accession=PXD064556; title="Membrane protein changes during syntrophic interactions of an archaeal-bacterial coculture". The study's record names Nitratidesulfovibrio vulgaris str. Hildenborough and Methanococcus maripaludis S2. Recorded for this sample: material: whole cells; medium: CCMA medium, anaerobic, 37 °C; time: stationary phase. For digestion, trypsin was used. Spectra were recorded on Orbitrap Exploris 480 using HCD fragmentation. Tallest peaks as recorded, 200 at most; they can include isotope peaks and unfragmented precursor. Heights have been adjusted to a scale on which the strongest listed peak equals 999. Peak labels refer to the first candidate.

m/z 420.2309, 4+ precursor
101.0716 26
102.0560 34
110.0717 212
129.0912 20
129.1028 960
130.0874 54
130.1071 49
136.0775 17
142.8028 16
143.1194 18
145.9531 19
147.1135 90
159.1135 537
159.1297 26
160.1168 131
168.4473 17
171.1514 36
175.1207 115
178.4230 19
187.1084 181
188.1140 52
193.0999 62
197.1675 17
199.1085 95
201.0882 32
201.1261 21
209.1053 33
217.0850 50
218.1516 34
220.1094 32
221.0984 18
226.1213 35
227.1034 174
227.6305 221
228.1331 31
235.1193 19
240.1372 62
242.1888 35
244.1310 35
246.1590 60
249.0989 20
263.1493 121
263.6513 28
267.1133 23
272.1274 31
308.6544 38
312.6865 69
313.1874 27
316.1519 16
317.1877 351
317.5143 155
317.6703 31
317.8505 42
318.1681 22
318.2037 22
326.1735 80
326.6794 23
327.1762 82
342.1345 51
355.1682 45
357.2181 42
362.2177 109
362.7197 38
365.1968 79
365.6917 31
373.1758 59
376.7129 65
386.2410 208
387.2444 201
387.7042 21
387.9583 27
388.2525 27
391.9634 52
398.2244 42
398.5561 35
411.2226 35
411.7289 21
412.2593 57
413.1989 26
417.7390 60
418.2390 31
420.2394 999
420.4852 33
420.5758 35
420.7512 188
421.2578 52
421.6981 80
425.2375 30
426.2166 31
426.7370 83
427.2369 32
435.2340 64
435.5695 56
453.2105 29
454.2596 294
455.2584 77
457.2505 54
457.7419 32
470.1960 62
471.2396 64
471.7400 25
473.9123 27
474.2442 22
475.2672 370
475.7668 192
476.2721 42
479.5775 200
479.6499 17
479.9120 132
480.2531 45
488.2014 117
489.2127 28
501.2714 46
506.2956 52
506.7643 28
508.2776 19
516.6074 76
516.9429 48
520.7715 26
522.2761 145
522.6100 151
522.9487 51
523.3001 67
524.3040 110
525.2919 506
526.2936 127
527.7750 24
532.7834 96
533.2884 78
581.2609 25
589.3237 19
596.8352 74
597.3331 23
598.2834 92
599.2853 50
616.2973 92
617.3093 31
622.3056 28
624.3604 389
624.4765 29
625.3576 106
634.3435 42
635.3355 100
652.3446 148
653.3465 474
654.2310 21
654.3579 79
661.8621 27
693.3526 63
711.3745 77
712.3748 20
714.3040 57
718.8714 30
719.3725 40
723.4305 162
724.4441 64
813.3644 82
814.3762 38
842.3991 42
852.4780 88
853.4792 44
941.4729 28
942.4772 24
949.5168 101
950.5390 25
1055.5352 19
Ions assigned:
175.1207,y(1)
246.1590,y(2)
317.1877,y(3)
454.2596,y(4)
227.6305,y(4)(2+)
525.2919,y(5)
263.1493,y(5)(2+)
624.3604,y(6)
312.6865,y(6)(2+)
723.4305,y(7)
362.2177,y(7)(2+)
852.4780,y(8)
426.7370,y(8)(2+)
949.5168,y(9)
475.2672,y(9)(2+)
532.7834,y(10)(2+)
596.8352,y(11)(2+)
398.2244,y(11)(3+)
718.8714,y(13)(2+)
479.5775,y(13)(3+)
522.2761,y(14)(3+)
391.9634,y(14)(4+)
242.1888,b(2)
357.2181,b(3)
365.1968,b(6)(2+)
527.7750,b(9)(2+)
417.7390,y(8)-H2O(2+)
652.3446,y(12)-H2O(2+)
235.1193,b(4)-NH3(2+)
711.3745,b(6)-H2O
199.1085,internal PE-CO
209.1053,internal AH
227.1034,internal PE
244.1310,internal KD
326.1735,internal PEV
342.1345,internal DPE
373.1758,internal KDE
488.2014,internal DEKD
501.2714,internal KDEK
102.0560,immonium E
110.0717,immonium H
228.1331,y(4)(2+) iso1
263.6513,y(5)(2+) iso1
313.1874,y(6)(2+) iso1
362.7197,y(7)(2+) iso1
398.5561,y(11)(3+) iso1
418.2390,y(8)-H2O(2+) iso1
427.2369,y(8)(2+) iso1
455.2584,y(4) iso1
475.7668,y(9)(2+) iso1
476.2721,y(9)(2+) iso2
479.9120,y(13)(3+) iso1
522.6100,y(14)(3+) iso1
522.9487,y(14)(3+) iso2
526.2936,y(5) iso1
533.2884,y(10)(2+) iso1
597.3331,y(11)(2+) iso1
712.3748,b(6)-H2O iso1
719.3725,y(13)(2+) iso1
853.4792,y(8) iso1
Candidates: {"IKDEKDPEVVAHAAR": "99%"}
Theoretical neutral mass: 1676.8846 Da | Mass error: +5.9 ppm | From protein: 2-amino-3,7-dideoxy-D-threo-hept-6-ulosonate synthase (aroA', Q6LZE3)